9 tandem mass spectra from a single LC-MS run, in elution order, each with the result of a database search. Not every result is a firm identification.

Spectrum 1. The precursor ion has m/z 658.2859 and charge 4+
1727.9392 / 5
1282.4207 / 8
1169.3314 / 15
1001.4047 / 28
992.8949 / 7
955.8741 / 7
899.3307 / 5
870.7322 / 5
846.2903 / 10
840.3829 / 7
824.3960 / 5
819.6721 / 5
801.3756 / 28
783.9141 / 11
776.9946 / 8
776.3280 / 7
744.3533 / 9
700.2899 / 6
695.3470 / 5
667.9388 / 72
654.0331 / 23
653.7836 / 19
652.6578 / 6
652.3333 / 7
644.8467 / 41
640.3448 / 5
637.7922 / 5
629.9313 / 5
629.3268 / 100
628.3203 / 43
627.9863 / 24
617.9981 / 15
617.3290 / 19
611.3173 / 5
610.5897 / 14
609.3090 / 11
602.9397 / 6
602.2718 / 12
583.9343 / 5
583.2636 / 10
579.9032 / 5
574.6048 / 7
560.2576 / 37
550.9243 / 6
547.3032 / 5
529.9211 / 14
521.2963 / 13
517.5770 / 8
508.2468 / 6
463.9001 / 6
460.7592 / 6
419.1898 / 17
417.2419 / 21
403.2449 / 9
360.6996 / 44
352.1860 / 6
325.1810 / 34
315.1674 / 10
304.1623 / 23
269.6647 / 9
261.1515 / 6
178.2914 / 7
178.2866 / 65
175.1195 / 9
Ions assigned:
y1	175.1195
b4++	261.1515
y2	304.1623
y5++	315.1674
b5++	325.1810
b6-NH3++	352.1860
b6++	360.6996
b7++	417.2419
y3	419.1898
b8++	460.7592
b12+++	463.9001
b4	521.2963
b15+++	610.5897
y5-H2O	611.3173
y5	629.3268
prec-H2O++++	653.7836
prec-NH3++++	654.0331
b17+++	667.9388
b12++	695.3470
b18+++	700.2899
y6	744.3533
b20+++	776.3280
y7	801.3756
y15++	899.3307
y16++	955.8741
b17-NH3++	992.8949
b17++	1001.4047
Top hit: RLNHQAISATHC(+57.02)C(+47.98)EC(+57.02)GDPIDER, 0.85
Matched intensity: 53%

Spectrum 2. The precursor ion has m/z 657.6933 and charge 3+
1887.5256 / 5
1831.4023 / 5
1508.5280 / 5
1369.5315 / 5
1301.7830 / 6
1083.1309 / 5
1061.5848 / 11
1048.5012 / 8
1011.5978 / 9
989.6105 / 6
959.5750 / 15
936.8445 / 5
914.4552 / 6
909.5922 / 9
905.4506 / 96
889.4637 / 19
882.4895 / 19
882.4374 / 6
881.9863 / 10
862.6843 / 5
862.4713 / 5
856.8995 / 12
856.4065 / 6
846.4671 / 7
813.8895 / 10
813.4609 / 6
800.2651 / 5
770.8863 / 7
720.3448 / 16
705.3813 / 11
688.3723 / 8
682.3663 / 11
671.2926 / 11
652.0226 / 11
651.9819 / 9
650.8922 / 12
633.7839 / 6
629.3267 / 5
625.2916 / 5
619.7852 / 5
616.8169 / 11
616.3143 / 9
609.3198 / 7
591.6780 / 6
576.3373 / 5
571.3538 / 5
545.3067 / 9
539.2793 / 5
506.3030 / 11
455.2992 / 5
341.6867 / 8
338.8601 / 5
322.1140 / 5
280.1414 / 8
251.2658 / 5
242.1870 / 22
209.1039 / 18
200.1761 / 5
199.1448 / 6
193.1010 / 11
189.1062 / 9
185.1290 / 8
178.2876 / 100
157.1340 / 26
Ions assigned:
b2	209.1039
b3	280.1414
y6++	341.6867
b11++	539.2793
y5	545.3067
y12++	650.8922
prec-NH3+++	652.0226
b7	671.2926
y6	682.3663
y16++	846.4671
y17++	881.9863
y17++ 13C	882.4895
Top hit: AHAGGYNPPIVVIHGNQVK, 0.85
Matched intensity: 18%

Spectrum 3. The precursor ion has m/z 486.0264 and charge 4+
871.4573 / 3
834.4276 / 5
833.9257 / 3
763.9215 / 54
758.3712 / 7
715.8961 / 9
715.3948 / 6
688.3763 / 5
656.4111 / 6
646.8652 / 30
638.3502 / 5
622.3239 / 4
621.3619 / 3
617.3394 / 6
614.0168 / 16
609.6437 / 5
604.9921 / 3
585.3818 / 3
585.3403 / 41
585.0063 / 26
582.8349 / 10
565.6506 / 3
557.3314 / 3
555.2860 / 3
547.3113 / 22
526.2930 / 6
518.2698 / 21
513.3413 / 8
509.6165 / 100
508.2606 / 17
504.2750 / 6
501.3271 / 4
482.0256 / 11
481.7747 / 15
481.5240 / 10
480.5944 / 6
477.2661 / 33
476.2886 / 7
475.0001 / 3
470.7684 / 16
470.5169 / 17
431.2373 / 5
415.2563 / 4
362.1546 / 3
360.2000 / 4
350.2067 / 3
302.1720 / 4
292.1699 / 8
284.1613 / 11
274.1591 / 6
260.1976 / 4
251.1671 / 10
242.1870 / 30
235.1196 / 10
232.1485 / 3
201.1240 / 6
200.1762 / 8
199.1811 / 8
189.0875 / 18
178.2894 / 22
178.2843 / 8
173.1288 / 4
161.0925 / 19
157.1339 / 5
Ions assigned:
a2	161.0925
internal SL-CO	173.1288
b2	189.0875
internal SL	201.1240
internal PH	235.1196
y4++	251.1671
b3-H2O	284.1613
b3	302.1720
b4	415.2563
y12+++	477.2661
prec-H2O++++	481.5240
prec-NH3++++	481.7747
prec-NH3++++ 13C	482.0256
y4	501.3271
y13+++	509.6165
y9++	526.2930
y14+++	547.3113
y10++	582.8349
y15+++	585.0063
y15+++ 13C	585.3403
y16+++	614.0168
y11-NH3++	638.3502
y11++	646.8652
y12++	715.3948
y12++ 13C	715.8961
y13++	763.9215
Top hit: TSLIPHQLNIAHDVGR(+14.02)R, 0.75; else TSLIPHQLNIAHDVGRR(+14.02), 0.05
Localization is not certain.

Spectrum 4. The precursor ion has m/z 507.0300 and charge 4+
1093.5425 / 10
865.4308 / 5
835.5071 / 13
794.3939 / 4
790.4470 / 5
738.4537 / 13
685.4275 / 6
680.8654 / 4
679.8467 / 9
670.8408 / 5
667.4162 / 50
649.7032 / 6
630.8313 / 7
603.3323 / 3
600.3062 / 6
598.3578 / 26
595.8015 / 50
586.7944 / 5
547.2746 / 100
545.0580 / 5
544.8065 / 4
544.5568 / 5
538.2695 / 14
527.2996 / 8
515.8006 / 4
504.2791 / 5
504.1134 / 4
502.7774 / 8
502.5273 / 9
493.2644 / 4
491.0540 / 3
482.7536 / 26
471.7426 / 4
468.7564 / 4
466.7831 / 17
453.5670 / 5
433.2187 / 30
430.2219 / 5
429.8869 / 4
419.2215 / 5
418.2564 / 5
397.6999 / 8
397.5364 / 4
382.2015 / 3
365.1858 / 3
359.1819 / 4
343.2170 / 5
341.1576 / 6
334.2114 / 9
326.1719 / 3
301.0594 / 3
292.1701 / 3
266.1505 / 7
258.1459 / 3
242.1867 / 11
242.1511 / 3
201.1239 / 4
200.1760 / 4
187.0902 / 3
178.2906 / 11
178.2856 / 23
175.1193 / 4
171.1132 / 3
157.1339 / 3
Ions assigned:
internal AV	171.1132
internal LQ	242.1511
y2-NH3	258.1459
internal PPA	266.1505
internal VEP	326.1719
y6++	334.2114
b6++	341.1576
b10+++	365.1858
b11+++	397.5364
b7++	397.6999
y8++	418.2564
b12+++	429.8869
b12+++ 13C	430.2219
b8++	433.2187
b13+++	453.5670
y9++	466.7831
b9++	482.7536
prec-H2O++++	502.5273
prec-NH3++++	502.7774
b10-H2O++	538.2695
b10++	547.2746
b11-H2O++	586.7944
b11++	595.8015
y6	667.4162
b13-H2O++	670.8408
b13++	679.8467
y7	738.4537
b7	794.3939
y8	835.5071
b8	865.4308
b10	1093.5425
Top hit: TGNRHDLAVEPPAPT(-18.01)VLQK, 0.35

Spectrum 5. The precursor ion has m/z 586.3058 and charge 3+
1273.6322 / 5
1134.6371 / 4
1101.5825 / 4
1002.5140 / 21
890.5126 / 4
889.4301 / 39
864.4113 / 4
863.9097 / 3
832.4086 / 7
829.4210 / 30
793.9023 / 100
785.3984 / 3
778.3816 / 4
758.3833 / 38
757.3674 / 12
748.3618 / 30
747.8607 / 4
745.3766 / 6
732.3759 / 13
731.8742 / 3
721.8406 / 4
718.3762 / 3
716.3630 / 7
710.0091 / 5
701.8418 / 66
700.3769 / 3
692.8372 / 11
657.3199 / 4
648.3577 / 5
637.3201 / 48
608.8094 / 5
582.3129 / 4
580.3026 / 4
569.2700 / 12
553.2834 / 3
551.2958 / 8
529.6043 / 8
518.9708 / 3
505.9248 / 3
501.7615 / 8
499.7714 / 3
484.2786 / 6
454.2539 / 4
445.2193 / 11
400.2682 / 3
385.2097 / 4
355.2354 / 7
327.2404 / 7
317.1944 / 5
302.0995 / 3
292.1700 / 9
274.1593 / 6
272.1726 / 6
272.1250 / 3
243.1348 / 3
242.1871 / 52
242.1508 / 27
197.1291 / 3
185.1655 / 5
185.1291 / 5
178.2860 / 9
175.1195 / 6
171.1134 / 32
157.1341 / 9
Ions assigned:
internal AL-CO	157.1341
b2	171.1134
internal AL	185.1291
b3	242.1508
internal LE	243.1348
internal GDV	272.1250
internal EGD	302.0995
y3	317.1944
a4	327.2404
b4	355.2354
internal AALE	385.2097
y8++	445.2193
y4	454.2539
b5	484.2786
y9++	501.7615
y14+++	505.9248
y15+++	529.6043
y10++	551.2958
y16+++	553.2834
prec-H2O+++	580.3026
y5	582.3129
y11++	608.8094
y12++	637.3201
y13-H2O++	692.8372
y13++	701.8418
y6	745.3766
y14++	758.3833
y15++	793.9023
y16++	829.4210
y7	832.4086
y8	889.4301
y9	1002.5140
y10	1101.5825
y12	1273.6322
Top hit: VAALEGDVLGSYQHGAR(+14.02), 0.50

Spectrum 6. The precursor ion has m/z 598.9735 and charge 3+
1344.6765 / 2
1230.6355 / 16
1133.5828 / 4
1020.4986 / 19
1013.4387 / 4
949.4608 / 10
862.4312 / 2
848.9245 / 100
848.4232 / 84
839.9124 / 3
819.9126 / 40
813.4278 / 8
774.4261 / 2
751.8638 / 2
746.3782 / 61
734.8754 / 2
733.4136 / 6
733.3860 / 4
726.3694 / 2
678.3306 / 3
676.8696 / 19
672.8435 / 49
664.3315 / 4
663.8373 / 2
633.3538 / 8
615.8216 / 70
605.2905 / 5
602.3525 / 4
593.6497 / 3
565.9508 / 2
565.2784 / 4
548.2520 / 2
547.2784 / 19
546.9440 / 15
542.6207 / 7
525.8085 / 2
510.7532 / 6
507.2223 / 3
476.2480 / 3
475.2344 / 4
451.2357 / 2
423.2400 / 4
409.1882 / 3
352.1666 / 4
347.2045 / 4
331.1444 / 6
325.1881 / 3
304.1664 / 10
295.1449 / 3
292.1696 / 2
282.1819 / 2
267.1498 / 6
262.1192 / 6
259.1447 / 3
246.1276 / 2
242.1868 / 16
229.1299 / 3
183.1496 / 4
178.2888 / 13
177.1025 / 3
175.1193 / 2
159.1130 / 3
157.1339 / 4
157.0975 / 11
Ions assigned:
b2	157.0975
y1	175.1193
internal FN	262.1192
internal FF-CO	267.1498
internal PIA	282.1819
internal FF	295.1449
b3	304.1664
internal NPI	325.1881
internal GFF	352.1666
internal FFN	409.1882
a4	423.2400
b4	451.2357
y8++	475.2344
y4	476.2480
y9++	510.7532
y14+++	546.9440
y14+++ 13C	547.2784
b5-NH3	548.2520
b5	565.2784
y15+++	565.9508
y5	605.2905
y11++	615.8216
y12-H2O++	663.8373
y12-NH3++	664.3315
y12++	672.8435
y6	733.3860
y13++	746.3782
b14-NH3++	751.8638
y14++	819.9126
y15-NH3++	839.9124
y15++	848.4232
y15++ 13C	848.9245
y7	862.4312
y8	949.4608
y9	1020.4986
y10	1133.5828
y11	1230.6355
y12	1344.6765
Top hit: VGFFNPIASEKEE(+14.02)GTR, 0.80

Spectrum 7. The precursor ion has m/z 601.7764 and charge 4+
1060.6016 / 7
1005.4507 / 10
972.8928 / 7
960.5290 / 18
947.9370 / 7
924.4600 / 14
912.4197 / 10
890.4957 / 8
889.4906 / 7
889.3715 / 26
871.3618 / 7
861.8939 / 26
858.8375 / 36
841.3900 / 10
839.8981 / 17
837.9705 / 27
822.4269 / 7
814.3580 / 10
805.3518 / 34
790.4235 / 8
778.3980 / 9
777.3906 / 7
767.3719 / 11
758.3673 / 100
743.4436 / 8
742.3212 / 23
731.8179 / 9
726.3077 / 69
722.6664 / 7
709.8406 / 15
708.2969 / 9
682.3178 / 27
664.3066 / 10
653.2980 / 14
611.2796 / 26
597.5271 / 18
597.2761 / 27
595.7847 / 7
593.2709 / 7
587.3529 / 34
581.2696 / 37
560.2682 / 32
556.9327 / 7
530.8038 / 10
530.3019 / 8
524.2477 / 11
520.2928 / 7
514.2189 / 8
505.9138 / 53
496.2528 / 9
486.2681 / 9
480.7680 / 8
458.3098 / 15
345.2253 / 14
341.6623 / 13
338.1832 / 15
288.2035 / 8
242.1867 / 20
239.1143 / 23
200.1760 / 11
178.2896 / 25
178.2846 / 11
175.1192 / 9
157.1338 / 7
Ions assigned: none made
Top hit: no reliable match

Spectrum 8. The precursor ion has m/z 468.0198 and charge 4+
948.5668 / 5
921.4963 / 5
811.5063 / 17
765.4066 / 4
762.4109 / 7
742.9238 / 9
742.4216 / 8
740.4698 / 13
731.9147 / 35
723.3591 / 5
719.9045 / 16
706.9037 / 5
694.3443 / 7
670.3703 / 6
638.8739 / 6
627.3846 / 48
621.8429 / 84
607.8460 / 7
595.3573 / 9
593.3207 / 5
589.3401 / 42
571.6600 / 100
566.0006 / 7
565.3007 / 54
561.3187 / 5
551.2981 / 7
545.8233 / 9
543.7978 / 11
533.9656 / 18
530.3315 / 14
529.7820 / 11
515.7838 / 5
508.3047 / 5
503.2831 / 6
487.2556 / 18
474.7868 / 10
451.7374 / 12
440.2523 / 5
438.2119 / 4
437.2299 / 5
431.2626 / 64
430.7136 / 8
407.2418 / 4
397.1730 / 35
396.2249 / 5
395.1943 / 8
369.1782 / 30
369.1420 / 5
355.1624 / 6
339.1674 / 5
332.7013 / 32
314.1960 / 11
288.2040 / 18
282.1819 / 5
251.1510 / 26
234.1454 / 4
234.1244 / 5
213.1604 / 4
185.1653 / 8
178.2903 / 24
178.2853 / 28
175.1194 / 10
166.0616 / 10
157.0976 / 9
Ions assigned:
b2	157.0976
y1	175.1194
internal VI-CO	185.1653
internal VI	213.1604
internal IH	251.1510
internal ALP	282.1819
y2	288.2040
y5++	314.1960
b4	407.2418
y3	431.2626
internal IHW	437.2299
y8++	474.7868
b10++	529.7820
y4	530.3315
y14+++	533.9656
y10++	545.8233
b11++	565.3007
y15+++	571.6600
y11++	589.3401
b5	593.3207
b12++	621.8429
y5	627.3846
y12++	638.8739
b13++	670.3703
b14++	719.9045
y13++	731.9147
y6	740.4698
y7	811.5063
b9	921.4963
y8	948.5668
Top hit: GVIHWVSAAHALPVE(+14.02)IR, 0.90
Matched intensity: 65%

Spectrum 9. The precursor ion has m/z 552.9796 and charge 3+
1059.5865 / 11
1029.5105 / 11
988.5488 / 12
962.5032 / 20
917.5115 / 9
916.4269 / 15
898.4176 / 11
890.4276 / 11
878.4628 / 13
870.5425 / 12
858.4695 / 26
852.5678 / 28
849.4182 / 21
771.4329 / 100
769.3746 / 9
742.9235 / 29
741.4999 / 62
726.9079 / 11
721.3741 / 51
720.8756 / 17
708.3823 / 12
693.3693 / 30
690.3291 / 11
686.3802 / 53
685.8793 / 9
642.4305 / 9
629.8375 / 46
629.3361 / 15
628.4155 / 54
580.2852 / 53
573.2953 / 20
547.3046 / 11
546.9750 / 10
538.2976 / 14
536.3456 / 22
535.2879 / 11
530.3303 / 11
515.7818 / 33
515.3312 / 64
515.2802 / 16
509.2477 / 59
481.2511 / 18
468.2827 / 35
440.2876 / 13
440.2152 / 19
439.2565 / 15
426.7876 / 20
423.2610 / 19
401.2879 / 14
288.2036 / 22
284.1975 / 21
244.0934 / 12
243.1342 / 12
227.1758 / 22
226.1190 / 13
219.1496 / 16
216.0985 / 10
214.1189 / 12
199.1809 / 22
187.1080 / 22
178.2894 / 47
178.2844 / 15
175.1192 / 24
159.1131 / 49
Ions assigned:
a2	159.1131
y1	175.1192
b2	187.1080
y2	288.2036
y3	401.2879
y4	515.3312
prec-H2O+++	546.9750
prec-NH3+++	547.3046
y5	628.4155
y12-H2O++	726.9079
y6	741.4999
b7-H2O	769.3746
y7	870.5425
b8-H2O	898.4176
b8	916.4269
b9	1029.5105
Top hit: SVE(+14.02)ELNTELLNLLR, 0.45; else SVEE(+14.02)LNTELLNLLR, 0.45
Localization is not certain.

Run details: The material is from Escherichia coli. Conditions of this sample: fraction: peptide SEC fraction 9. Protease for the digest: trypsin. The fragmentation method was HCD, and the measurements were made on Orbitrap Fusion Lumos.